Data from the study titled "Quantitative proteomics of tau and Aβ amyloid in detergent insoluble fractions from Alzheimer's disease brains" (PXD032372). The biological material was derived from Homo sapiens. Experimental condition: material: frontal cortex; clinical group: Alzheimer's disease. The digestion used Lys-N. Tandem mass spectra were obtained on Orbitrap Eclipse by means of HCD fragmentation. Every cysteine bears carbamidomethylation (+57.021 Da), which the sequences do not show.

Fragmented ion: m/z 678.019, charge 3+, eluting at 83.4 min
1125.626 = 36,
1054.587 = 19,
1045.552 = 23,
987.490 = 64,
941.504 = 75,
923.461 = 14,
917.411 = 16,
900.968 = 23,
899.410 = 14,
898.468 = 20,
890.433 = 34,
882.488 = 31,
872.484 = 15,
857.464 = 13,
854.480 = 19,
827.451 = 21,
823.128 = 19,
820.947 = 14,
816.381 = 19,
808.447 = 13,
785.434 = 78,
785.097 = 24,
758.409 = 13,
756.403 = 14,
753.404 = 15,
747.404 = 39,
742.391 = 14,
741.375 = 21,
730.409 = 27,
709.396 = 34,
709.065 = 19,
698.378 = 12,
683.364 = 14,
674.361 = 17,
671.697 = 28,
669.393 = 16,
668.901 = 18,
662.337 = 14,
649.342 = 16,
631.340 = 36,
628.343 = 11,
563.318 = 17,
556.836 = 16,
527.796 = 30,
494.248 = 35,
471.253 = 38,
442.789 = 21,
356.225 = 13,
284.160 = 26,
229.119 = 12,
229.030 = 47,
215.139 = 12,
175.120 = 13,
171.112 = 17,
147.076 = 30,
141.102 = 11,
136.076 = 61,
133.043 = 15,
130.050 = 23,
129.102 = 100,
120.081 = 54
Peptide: KAPLEITEYPCVEVRID [very likely]
Chemical formula: C90H146N22O29S; Matched intensity: 22%; Backbone bonds with an ion: 5 of 16; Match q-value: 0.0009; From protein: Ankyrin-2 (ANK2, Q01484); Organism: Homo sapiens
Peak identities: 133.043 [immonium C(cam)], 136.076 [immonium Y], 229.119 [y2-H2O], 494.248 [y8 2+], 631.340 [y5], 683.364 [int PLEITE], 730.409 [y6], 882.488 [b8], 890.433 [y7], 987.490 [y8], 1045.552 [b9]